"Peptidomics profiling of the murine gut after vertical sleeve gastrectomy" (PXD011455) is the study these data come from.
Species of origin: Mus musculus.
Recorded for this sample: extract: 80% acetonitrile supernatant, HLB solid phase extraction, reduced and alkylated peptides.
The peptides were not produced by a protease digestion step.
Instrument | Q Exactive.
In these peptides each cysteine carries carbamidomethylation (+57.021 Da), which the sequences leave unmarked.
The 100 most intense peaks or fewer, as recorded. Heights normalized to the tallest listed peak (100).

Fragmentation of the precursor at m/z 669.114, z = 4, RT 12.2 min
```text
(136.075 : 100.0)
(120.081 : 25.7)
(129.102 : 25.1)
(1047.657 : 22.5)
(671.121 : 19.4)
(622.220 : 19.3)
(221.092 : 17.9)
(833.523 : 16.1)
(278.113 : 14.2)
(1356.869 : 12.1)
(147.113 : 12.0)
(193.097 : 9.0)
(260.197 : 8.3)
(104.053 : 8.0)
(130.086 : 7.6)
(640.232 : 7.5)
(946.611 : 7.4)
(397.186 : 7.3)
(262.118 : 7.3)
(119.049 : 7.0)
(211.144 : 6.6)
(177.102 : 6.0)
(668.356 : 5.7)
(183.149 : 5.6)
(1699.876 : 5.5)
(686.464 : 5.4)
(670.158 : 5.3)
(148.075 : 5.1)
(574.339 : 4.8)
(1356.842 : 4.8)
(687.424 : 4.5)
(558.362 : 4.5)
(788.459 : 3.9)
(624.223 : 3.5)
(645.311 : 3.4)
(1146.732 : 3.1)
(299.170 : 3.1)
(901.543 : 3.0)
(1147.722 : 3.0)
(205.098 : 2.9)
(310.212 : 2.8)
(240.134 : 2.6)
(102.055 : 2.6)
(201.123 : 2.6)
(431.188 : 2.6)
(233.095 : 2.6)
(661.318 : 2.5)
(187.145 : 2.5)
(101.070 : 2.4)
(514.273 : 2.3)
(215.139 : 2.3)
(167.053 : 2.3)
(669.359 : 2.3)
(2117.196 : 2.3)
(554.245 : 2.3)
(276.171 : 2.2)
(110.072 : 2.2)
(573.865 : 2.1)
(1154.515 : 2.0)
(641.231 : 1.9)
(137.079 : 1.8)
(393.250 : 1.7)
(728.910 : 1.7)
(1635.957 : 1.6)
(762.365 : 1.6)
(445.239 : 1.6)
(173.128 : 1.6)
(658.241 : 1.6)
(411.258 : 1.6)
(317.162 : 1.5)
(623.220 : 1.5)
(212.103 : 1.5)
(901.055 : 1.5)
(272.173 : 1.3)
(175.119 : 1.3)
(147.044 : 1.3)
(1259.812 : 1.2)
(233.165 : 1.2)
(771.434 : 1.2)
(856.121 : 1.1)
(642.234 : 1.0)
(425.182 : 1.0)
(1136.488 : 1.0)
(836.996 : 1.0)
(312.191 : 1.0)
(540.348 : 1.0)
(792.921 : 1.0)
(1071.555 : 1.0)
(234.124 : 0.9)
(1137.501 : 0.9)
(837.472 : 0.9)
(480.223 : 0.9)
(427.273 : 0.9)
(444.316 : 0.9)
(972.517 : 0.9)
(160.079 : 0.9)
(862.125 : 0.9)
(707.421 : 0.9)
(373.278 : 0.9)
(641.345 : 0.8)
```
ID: YGGFMTSEKSQTPLVTLFKNAIIK (confidence 99%)
Mods: none; Molecular formula: C123H197N29O35S; Explained intensity: 70%; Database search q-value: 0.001; Taxon: Mus musculus; Observed mass: 2672.427 Da; Residues the ladder does not order: M5-E8, S10-T12
Fragment annotation:
147.113	y1
260.197	y2
373.278	y3
187.145	y3++
444.316	y4
558.362	y5
686.464	y6
833.523	y7
946.611	y8
1047.657	y9
1146.732	y10
573.865	y10++
1259.812	y11
1356.869	y12
836.996	y15++
901.055	y16++
837.472	y23+++
221.092	b2
278.113	b3
425.182	b4
129.102	y1-H2O
130.086	y1-NH3
193.097	a2
397.186	a4
173.128	int. VT-CO
177.102	int. GF-CO
183.149	int. PL-CO
201.123	int. VT
205.098	int. GF
211.144	int. PL
215.139	int. TL
233.095	int. MT
262.118	int. GGF
276.171	int. FK
299.170	int. NAI
310.212	int. PLV
312.191	int. TPL
411.258	int. TPLV
445.239	int. KSQT
101.070	Q immonium
102.055	E immonium
104.053	M immonium
120.081	F immonium
136.075	Y immonium
137.079	Y immonium isotope